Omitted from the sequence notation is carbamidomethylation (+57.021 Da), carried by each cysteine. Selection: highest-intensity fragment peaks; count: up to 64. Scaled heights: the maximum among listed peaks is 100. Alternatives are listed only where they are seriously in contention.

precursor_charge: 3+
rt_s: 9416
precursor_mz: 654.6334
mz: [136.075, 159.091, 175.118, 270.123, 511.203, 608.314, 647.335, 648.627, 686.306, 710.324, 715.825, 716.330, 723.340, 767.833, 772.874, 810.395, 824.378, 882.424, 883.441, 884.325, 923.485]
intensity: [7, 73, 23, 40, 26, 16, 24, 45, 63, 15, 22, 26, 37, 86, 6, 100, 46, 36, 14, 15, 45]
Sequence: QWLDEDDHLYEETLR
Confidence: 99%
PTMs: none
Formula: C86H124N22O31
Bond coverage: 7 of 14
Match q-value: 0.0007
From protein: Protein translocase subunit SecA (secA, Q88N69)
Residues: 722-736
Protein's organism: Pseudomonas putida
Residues whose order the peaks leave open: Q1-W2, E5-H8, E11-L14
Annotation: 175.12 [y(1) +R]; 647.34 [y(5)]; 810.40 [y(6) +Y]; 923.49 [y(7) +L]; 710.32 [y(11)(2+)]; 767.83 [y(12)(2+) +D]; 824.38 [y(13)(2+) +L]; 884.33 [b(7)-H2O]; 511.20 [b(8)-H2O(2+)]; 648.63 [parent-H2O(3+)]; 136.08 [imm. Y]; 159.09 [imm. W]

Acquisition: Source organism: Pseudomonas putida KT2440. Recorded for this sample: strain: PaW85 (KT2440 isogenic); material: whole cells; genotype: wild type; medium: M9 glucose + casamino acids; time: mid-log phase. Cleaved with trypsin. Acquisition instrument: LTQ Orbitrap XL.